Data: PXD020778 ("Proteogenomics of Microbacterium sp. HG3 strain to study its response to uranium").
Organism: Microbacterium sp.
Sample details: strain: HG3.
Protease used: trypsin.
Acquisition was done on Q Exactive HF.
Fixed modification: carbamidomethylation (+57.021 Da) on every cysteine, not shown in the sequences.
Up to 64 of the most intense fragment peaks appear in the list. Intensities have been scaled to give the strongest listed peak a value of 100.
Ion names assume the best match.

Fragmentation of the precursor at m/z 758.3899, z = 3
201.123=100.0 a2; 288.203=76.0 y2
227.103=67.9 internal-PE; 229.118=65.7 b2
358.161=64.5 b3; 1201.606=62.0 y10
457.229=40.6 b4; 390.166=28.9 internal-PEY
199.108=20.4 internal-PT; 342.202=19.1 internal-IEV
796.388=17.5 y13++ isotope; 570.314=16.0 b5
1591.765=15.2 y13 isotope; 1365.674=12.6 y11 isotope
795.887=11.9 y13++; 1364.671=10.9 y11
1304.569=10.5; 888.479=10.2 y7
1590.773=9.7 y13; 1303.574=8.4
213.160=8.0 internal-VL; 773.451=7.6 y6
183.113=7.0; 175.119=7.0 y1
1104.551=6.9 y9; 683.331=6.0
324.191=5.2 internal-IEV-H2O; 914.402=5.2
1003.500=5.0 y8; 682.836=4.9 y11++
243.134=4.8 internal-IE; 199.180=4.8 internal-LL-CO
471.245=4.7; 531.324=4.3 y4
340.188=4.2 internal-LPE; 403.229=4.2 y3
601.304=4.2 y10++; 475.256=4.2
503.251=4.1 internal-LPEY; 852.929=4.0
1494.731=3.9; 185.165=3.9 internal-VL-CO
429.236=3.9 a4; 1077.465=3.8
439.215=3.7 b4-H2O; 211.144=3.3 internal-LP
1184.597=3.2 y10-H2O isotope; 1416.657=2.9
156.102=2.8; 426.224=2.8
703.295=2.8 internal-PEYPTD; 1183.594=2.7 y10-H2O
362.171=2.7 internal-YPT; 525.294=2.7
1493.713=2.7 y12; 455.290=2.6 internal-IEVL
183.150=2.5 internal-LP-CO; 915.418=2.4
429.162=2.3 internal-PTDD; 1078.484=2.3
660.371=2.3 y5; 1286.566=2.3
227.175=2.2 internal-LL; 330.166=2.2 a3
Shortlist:
* DIEVLLPEYPTDDLEKDIR, confident, 99%
Modified residues: none; Precursor error: +0.2 ppm; Precursor neutral mass: 2272.148 Da